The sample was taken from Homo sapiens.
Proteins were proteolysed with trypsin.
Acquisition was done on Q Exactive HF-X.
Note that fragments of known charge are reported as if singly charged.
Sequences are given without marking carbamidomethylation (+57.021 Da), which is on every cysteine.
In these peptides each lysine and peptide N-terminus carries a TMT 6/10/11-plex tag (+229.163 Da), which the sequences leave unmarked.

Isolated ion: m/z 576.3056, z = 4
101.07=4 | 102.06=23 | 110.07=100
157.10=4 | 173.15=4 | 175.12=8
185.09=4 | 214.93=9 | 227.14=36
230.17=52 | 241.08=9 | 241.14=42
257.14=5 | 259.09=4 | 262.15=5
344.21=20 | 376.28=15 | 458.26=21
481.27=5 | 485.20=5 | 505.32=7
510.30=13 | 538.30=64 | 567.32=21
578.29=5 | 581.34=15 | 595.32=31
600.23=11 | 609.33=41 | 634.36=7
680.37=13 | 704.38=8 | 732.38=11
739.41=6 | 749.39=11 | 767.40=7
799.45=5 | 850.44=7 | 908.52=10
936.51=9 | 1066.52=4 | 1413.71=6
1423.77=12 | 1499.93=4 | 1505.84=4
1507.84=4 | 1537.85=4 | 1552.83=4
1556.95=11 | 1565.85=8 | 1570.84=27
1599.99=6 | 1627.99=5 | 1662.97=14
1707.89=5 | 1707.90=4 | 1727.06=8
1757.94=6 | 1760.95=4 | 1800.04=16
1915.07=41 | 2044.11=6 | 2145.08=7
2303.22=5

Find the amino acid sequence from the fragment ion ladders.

The precursor's neutral mass is 2301.193 Da, given m/z 576.3056 and charge 4+.

Reading the y ions from the C-terminus, with water plus a proton (19.018) as the start:
y1 376.28: +357.26 = K(+229.16)
y2 505.32: +129.04 = E
y3 634.36: +129.04 = E
y5 850.44: +216.08 = a gap that may be D + T, or E + S (this step gives no order)
y7 1066.52: +216.08 = a gap that may be D + T, or E + S (this step gives no order)
y8 1423.77: +357.25 = K(+229.16)
y9 1570.84: +147.07 = F
y10 1707.89: +137.05 = H
Last y ion to whole peptide (MH+): 594.31 = a gap (residues unknown)

b series, read from the N-terminus, starting from a proton (1.007):
b1 344.21: +343.20 = N with the terminal +229.16
b2 458.26: +114.05 = N
b3 595.32: +137.06 = H
b4 732.38: +137.06 = H

The steps fix NNHHFK<gap 216.08><gap 216.08>EEK, where a mass stands for residues that they leave open.

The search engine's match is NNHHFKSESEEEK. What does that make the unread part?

216.08: SE, 216.075 by calculation
216.08: SE, 216.075 by calculation
Its calculated mass is 2301.196 Da, and the precursor gives 2301.193.

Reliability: 0.99
Fragment ions: y1+ 376.28; y2+ 505.32; y3+ 634.36; y5+ 850.44; y7+ 1066.52; y8+ 1423.77; y9+ 1570.84; y10+ 1707.89; b1+ 344.21; b2+ 458.26; b3+ 595.32; b4+ 732.38; y9-H2O+ 1552.83; b3-NH3+ 578.29; a3+ 567.32; a4+ 704.38; imm(E) 102.06; imm(H) 110.07; whole tag 230.17